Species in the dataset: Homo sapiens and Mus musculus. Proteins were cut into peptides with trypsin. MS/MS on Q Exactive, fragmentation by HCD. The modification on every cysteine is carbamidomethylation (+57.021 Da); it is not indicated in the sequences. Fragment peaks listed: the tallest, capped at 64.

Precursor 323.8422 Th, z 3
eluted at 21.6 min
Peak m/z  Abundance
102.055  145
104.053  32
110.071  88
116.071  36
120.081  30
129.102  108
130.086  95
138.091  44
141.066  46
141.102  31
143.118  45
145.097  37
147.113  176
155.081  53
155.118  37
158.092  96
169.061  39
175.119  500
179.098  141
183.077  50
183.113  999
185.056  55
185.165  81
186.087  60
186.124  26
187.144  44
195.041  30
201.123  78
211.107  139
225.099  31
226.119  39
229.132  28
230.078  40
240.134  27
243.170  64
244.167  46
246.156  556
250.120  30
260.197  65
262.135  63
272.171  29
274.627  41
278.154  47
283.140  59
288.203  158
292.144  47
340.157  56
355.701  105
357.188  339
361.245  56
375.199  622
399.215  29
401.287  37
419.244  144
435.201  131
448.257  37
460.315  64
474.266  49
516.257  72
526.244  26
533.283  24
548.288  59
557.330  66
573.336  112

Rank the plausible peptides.
TASHGDLIR
Chance of being right: 99%

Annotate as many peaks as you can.
175.12: y1 +R, 288.20: y2 +I, 401.29: y3 +L, 573.34: y5 +GD, 355.70: y6 2+ +H, 399.22: y7 2+ +S, 158.09: y1-NH3, 155.08: b2-H2O, 145.10: a2, 110.07: H immonium

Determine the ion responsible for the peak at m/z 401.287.
The peak at m/z 401.287 is assigned to y3, which represents the last 3 residues (LIR), charge 1+.